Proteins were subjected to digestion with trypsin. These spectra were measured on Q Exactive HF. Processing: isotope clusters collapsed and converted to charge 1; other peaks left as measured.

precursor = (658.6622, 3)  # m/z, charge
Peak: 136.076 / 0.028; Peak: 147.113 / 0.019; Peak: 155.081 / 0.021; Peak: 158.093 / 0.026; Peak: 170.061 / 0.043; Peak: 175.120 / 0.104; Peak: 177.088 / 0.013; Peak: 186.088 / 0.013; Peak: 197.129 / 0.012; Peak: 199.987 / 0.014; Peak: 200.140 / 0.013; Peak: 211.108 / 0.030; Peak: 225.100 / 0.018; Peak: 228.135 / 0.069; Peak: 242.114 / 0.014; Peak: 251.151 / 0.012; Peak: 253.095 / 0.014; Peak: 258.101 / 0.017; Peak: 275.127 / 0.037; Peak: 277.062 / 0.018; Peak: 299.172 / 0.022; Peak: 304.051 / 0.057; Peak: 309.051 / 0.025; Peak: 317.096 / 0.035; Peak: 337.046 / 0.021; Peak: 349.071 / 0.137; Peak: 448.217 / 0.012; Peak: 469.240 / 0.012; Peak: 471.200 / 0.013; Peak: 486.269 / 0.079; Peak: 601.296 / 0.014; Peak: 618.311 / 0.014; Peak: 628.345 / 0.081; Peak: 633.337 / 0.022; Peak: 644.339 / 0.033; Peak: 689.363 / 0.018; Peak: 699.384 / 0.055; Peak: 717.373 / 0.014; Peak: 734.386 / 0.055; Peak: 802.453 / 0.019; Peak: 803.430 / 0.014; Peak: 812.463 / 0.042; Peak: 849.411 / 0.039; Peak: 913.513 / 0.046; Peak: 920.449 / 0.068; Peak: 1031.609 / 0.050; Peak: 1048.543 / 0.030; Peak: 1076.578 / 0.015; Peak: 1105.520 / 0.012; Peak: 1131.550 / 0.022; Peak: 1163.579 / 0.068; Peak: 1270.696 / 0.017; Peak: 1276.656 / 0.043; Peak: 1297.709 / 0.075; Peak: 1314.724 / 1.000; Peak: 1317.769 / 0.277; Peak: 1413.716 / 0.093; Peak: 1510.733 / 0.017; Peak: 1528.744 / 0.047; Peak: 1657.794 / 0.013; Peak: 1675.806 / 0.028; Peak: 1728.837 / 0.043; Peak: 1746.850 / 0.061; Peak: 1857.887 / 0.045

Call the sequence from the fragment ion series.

The precursor appears at m/z 658.6622 with charge 3+; its neutral mass is 1972.965 Da.

y ions read from the C-terminal end; the starting point is water plus a proton (19.018):
y1 175.120: +156.102 = R
y? 486.269: +311.149 = a gap of unknown composition
y? 633.337: +147.068 = F
y? 734.386: +101.049 = T
y? 849.411: +115.025 = D
y? 920.449: +71.038 = A
y? 1048.543: +128.094 = K
y? 1163.579: +115.036 = D
y? 1276.656: +113.077 = L/I
y? 1413.716: +137.060 = H
y? 1528.744: +115.028 = perhaps D
y? 1675.806: +147.062 = F
y? 1746.850: +71.044 = A
From the last y ion to the intact peptide (MH+): 227.12 = a gap that could be A + R, or L/I + N, or Q + V

Take a proton (1.007) as the start and read the b series from the N-terminus:
b2 228.135: +227.128 = a gap that could be A + R, or L/I + N, or Q + V
b3 299.172: +71.037 = A

From these steps alone: [gap 227.128]AF[gap 115.028]HLDKADTF[gap 311.149]R. Leu and Ile weigh the same, so both are written L.

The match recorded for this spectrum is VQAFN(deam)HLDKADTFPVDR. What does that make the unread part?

227.128: VQ, 227.127 by calculation
115.028: N(deam), 115.027 by calculation
311.149: PVD, 311.148 by calculation
Total: 1972.964 Da calculated, 1972.965 Da from the precursor.

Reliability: 98%
Annotated peaks:
| m/z | ion |
|---|---|
| 158.093 | y(1)-NH3 |
| 175.120 | y(1) |
| 200.140 | a(2) |
| 211.108 | b(2)-NH3 |
| 228.135 | b(2) |
| 299.172 | b(3) |
| 469.240 | y(4)-NH3 |
| 471.200 | AFN(deam)H internal |
| 486.269 | y(4) |
| 633.337 | y(5) |
| 734.386 | y(6) |
| 849.411 | y(7) |
| 920.449 | y(8) |
| 1048.543 | y(9) |
| 1163.579 | y(10) |
| 1276.656 | y(11) |
| 1413.716 | y(12) |
| 1510.733 | y(13)-H2O |
| 1528.744 | y(13) |
| 1657.794 | y(14)-H2O |
| 1675.806 | y(14) |
| 1728.837 | y(15)-H2O |
| 1746.850 | y(15) |
| 1857.887 | y(16)-NH3 |